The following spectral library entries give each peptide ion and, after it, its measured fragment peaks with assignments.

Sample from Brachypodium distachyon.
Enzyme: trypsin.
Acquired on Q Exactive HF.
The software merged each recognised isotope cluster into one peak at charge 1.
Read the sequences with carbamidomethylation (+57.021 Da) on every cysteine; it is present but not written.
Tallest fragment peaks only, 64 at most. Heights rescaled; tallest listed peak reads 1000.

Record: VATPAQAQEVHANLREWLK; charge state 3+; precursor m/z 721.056
[110.072,60] "immonium H"
[120.081,61]
[129.103,198] "y1-H2O"
[130.087,50] "y1-NH3"
[136.076,57]
[141.102,52] "internal PA-CO"
[143.118,181] "a2"
[147.113,79] "y1"
[153.103,25] "b2-H2O"
[169.097,66] "internal PA"
[171.113,383] "b2"
[173.092,41] "internal AT"
[175.119,39]
[181.098,27] "internal TP-H2O"
[185.165,22]
[199.108,31] "internal TP"
[200.103,36] "internal AQ"
[201.123,21]
[215.140,19]
[216.135,20]
[219.150,19]
[226.119,27]
[226.155,26]
[227.138,40]
[228.135,104] "internal NL"
[244.166,23] "a3"
[252.135,91] "internal ATP-H2O"
[263.139,41]
[270.144,27] "internal ATP"
[272.160,106] "b3"
[297.157,89] "internal PAQ"
[316.151,33]
[368.193,23] "internal PAQA"
[446.276,20] "y3"
[508.285,24]
[575.317,21] "y4"
[625.315,30]
[633.364,23] "y10²⁺"
[656.396,18]
[664.348,38]
[798.440,42]
[958.541,66] "y7"
[965.475,40]
[997.015,27]
[1029.582,71] "y8"
[1031.548,31] "y18²⁺"
[1115.557,106] "b11-NH3"
[1166.648,120] "y9"
[1226.563,37]
[1394.738,33]
[1394.754,35] "y11"
[1446.720,33]
[1522.812,46] "y12"
[1593.851,189] "y13"
[1704.880,211] "y14-NH3"
[1721.906,217] "y14"
[1743.883,52]
[1792.948,265] "y15"
[1871.972,57] "y16-H2O"
[1889.998,1000] "y16"
[1973.037,111] "y17-H2O"
[1991.033,57] "y17"
[2044.063,52] "y18-H2O"
[2161.100,218]
Certainty: 0.99

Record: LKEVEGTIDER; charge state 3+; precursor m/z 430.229
[110.071,117]
[112.087,41] "immonium R-NH3"
[113.071,31]
[115.087,27]
[116.071,27]
[120.081,120]
[129.102,1000]
[130.050,28]
[130.087,73]
[136.076,249]
[141.103,28]
[143.118,98]
[147.113,102]
[155.082,32]
[157.134,39]
[158.093,55] "y1-NH3"
[159.077,34]
[159.091,26]
[166.049,27]
[171.112,39]
[173.092,38]
[175.119,437] "y1"
[183.076,56]
[183.113,44]
[185.165,31]
[187.071,34]
[187.144,43]
[197.128,33]
[197.164,65]
[199.180,33]
[200.103,53]
[201.086,29]
[201.124,77]
[212.103,31]
[216.397,66]
[218.150,27]
[226.154,29]
[240.135,117]
[242.186,41] "b2"
[248.160,40]
[249.160,27]
[262.151,104]
[272.171,34]
[288.202,102]
[304.161,368] "y2"
[338.180,53]
[353.218,85] "b3-H2O"
[391.193,109]
[419.188,268] "y3"
[477.266,26]
[488.743,28]
[504.278,191]
[532.276,112] "y4"
[598.299,28]
[617.361,353]
[644.370,34]
[672.326,28] "y6-H2O"
[675.356,39]
[690.344,27] "y6"
[730.444,151]
[744.414,41]
[801.370,44] "y7-H2O"
[861.459,239]
[1089.556,85]
Certainty: 0.99

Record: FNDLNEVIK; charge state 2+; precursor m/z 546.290
[110.072,24]
[120.081,1000] "immonium F"
[127.087,53]
[129.102,132] "y1-H2O"
[130.087,83] "y1-NH3"
[136.076,30]
[147.113,130] "y1"
[155.081,32]
[165.103,20]
[171.113,21]
[173.129,30]
[175.087,20]
[175.119,59]
[185.165,53] "internal VI-CO"
[186.124,52]
[199.180,43]
[201.124,17]
[212.102,12]
[212.139,12]
[213.160,16] "internal VI"
[214.729,132]
[217.097,126]
[219.149,57]
[227.176,21]
[230.078,18] "internal ND"
[234.124,30] "a2"
[244.093,38] "internal NE"
[245.092,73] "b2-NH3"
[249.163,18]
[260.197,83] "y2"
[262.119,86] "b2"
[271.175,26]
[277.155,30]
[302.627,13]
[343.161,77] "internal NDL"
[359.265,31] "y3"
[360.119,27] "b3-NH3"
[361.190,13]
[377.148,49] "b3"
[389.187,14]
[445.208,52]
[456.243,14] "internal LNEV"
[472.204,59] "internal DLNE"
[488.310,17] "y4"
[502.276,20]
[530.201,15]
[530.296,12]
[571.272,23]
[586.244,13]
[591.278,20]
[602.351,101] "y5"
[701.396,13]
[702.396,15]
[715.434,86] "y6"
[742.350,15]
[766.373,25]
[814.392,16]
[830.460,169] "y7"
[844.446,56]
[889.423,37]
[927.470,54]
[935.500,73]
[944.509,67] "y8"
[945.498,40]
Certainty: 0.99

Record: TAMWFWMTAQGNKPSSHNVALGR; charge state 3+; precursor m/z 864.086
[110.072,87] "immonium H"
[120.081,88] "immonium F"
[129.102,221]
[130.065,61]
[132.080,39]
[136.076,118]
[145.097,243] "a2"
[147.113,36]
[159.092,466] "immonium W"
[173.092,403] "b2"
[175.119,80] "y1"
[204.134,54]
[232.140,91] "y2"
[259.111,155]
[279.098,59]
[283.141,34]
[290.132,204] "internal MW-CO"
[304.133,281] "b3"
[306.161,125] "internal WF-CO"
[318.127,231] "internal MW"
[319.161,58]
[334.155,184] "internal WF"
[345.224,51] "y3"
[416.260,147] "y4"
[445.189,37]
[449.166,37]
[462.215,127] "a4"
[465.196,112] "internal MWF"
[488.230,38]
[490.211,180] "b4"
[505.261,37]
[515.327,44] "y5"
[520.229,47]
[548.231,44]
[609.283,38] "a5"
[619.268,89] "b5-H2O"
[629.373,92] "y6"
[637.281,114] "b5"
[766.434,32] "y7"
[768.406,100] "y15²⁺"
[810.408,39] "y16-NH3²⁺"
[823.361,70] "b6"
[940.488,47] "y9"
[1009.005,55]
[1037.547,1000] "y10"
[1042.513,50] "y19-NH3²⁺"
[1052.537,68]
[1144.071,81] "y20²⁺"
[1165.639,59] "y11"
[1171.596,131]
[1172.474,44]
[1336.707,212] "y13"
[1337.687,85]
[1447.735,98] "y14-NH3"
[1464.746,46]
[1464.760,60] "y14"
[1636.852,411] "y16"
[1767.893,568] "y17"
[1936.939,90] "y18-NH3"
[1953.970,827] "y18"
[2084.991,42]
[2101.040,769] "y19"
[2288.112,357]
[2418.131,125]
Certainty: 0.99

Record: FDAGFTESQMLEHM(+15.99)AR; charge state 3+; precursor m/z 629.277
[115.087,33]
[118.065,55]
[120.045,186]
[120.081,1000] "immonium F"
[129.102,120]
[130.066,28]
[130.086,87]
[132.044,38]
[136.076,153]
[146.060,71]
[147.113,177]
[157.134,38]
[159.092,60]
[163.087,129]
[174.055,360]
[175.119,51] "y1"
[177.102,33]
[185.092,31]
[191.082,33]
[191.117,41]
[199.108,106]
[203.102,28]
[205.097,49]
[215.082,50]
[215.138,32]
[216.098,51]
[217.098,186]
[227.102,191]
[231.097,47]
[233.093,34]
[235.108,243] "a2"
[244.093,49] "internal DAG"
[246.156,42] "y2"
[259.093,36]
[263.102,444] "b2"
[288.134,30]
[306.144,34] "a3"
[314.135,51]
[317.218,34]
[329.192,33] "y3-CH4SO"
[333.192,121]
[334.141,38] "b3"
[340.186,85]
[361.199,35]
[391.161,26] "b4"
[393.192,31] "y3"
[466.250,63] "y4-CH4SO"
[511.231,33] "internal MLEH"
[530.250,101] "y4"
[595.296,57] "y5-CH4SO"
[603.259,52]
[656.398,185]
[659.297,113] "y5"
[674.800,33] "y11²⁺"
[708.374,55] "y6-CH4SO"
[772.379,82] "y6"
[839.418,72] "y7-CH4SO"
[888.414,71]
[903.413,70] "y7"
[1054.500,78]
[1118.502,77] "y9"
[1125.529,30]
[1196.547,28]
[1267.591,41]
Certainty: 0.99